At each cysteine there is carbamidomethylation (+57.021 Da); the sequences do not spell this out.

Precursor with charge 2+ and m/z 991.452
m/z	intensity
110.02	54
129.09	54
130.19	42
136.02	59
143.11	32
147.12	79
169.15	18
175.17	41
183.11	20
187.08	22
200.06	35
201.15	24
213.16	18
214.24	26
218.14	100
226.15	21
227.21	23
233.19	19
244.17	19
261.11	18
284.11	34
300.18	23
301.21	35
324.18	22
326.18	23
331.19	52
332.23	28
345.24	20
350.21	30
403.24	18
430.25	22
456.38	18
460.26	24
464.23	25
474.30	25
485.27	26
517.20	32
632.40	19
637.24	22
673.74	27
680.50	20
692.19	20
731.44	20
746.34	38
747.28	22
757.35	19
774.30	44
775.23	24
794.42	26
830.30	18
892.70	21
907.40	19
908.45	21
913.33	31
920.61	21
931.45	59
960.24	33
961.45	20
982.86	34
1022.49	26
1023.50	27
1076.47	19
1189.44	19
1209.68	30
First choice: AASDEYHWDLNYGEIAK
Assignment confidence: high, 99%
PTMs: none; Molecular formula: C89H124N22O30; Bonds covered: 14 of 16; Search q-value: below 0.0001; Order not shown by the fragments: S3-D4
Ion assignments:
147.12  y1
218.14  y2
331.19  y3
460.26  y4
517.20  y5
680.50  y6
794.42  y7
907.40  y8
1022.49  y9
920.61  y15(2+)
143.11  b2
345.24  b4
474.30  b5
637.24  b6
774.30  b7
960.24  b8
129.09  y1-H2O
200.06  y2-H2O
746.34  a7
982.86  parent-H2O(2+)
110.02  immonium H
136.02  immonium Y
775.23  b7+i

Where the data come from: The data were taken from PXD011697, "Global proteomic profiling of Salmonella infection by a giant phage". Sample organism: Salmonella phage SPN3US. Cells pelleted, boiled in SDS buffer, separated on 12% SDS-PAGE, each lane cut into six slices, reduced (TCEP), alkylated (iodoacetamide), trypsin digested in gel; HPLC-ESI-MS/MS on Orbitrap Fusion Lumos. Conditions of this sample: material: cells; medium: M9CA medium with glucose. Cleavage enzyme: trypsin. The peptides were measured on Orbitrap Fusion Lumos. The fragment scans are low resolution (about ±0.5 m/z).